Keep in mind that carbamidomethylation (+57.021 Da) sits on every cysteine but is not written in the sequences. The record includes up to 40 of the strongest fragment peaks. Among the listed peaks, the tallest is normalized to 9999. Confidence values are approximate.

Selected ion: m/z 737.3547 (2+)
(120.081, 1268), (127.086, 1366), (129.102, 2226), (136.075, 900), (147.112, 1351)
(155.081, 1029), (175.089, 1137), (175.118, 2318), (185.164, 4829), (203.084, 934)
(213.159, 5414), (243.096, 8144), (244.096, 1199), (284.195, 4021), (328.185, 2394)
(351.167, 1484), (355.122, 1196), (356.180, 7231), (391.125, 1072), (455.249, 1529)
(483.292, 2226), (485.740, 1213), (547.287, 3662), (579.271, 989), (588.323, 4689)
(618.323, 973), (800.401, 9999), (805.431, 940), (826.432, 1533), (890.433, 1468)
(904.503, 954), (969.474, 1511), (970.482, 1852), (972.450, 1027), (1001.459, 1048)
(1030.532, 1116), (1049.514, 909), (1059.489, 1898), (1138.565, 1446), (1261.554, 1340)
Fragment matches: y1 at 175.12 | y4 at 588.32 | y6 at 800.40 | y8 at 972.45 | y9 at 1059.49 | y11 at 1261.55 | b2 at 213.16 | b3 at 284.20 | a2 at 185.16 | internal MSGD at 391.13 | Y immonium at 136.08
Match: VLAMSGDPN(+0.98)YLHR
Conf.: secure
Competing matches: none in contention
Formula: C64H100N18O20S
Theoretical neutral mass: 1472.7082 Da
Intensity explained: 41%
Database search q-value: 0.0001
Protein match: Serine/threonine-protein phosphatase 2A 65 kDa regulatory subunit A alpha isoform (Ppp2r1a, Q76MZ3)
Protein positions: 486-498

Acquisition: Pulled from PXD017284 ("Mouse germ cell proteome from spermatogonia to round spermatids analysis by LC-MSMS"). Organism: Mus musculus. Sample details: material: male germ cells; fraction: fraction 2. Enzymatic digestion was performed using trypsin. Data were collected with HCD fragmentation on Q Exactive HF.